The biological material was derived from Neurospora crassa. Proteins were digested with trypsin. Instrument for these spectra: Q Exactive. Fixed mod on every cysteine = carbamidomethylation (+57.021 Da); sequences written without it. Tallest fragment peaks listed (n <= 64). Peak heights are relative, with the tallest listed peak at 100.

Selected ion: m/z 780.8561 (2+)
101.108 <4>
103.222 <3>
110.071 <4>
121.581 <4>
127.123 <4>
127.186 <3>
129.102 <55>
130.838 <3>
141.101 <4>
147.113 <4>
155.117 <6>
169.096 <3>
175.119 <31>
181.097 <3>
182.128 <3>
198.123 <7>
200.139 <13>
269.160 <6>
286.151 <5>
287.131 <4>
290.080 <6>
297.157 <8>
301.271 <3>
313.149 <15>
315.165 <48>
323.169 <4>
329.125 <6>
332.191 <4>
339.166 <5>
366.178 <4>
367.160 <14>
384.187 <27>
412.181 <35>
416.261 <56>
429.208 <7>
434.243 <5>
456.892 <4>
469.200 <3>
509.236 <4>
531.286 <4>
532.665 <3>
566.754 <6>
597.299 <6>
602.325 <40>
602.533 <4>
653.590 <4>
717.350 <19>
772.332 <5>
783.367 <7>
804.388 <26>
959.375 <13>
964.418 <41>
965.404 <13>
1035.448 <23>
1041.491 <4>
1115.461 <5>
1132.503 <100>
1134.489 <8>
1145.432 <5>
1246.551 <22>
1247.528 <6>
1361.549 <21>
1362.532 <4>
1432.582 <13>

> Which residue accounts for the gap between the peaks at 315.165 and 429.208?
The difference is 114.043, which corresponds to asparagine (N), residue mass 114.043.

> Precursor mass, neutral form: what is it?
By the relation M = (m/z − 1.00728) × 2, M is 1559.698 Da.

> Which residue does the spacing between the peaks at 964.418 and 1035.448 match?
The spacing comes out at 71.030. That corresponds to alanine (A), residue mass 71.037.

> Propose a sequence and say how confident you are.
KADNPACSDADLQR
Confidence: 99%

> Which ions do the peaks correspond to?
101.108 a1, 141.101 internal-PA-CO, 169.096 internal-PA, 175.119 y1, 182.128 b2-H2O, 200.139 b2, 286.151 y2-NH3, 297.157 b3-H2O, 315.165 b3, 329.125 internal-PAC, 412.181 b4-NH3, 416.261 y3, 429.208 b4, 509.236 b5-NH3, 531.286 y4, 566.754 y10²⁺, 597.299 b6, 602.325 y5, 717.350 y6, 772.332 p-NH3²⁺, 804.388 y7, 959.375 b9, 964.418 y8, 1035.448 y9, 1115.461 y10-NH3, 1132.503 y10, 1246.551 y11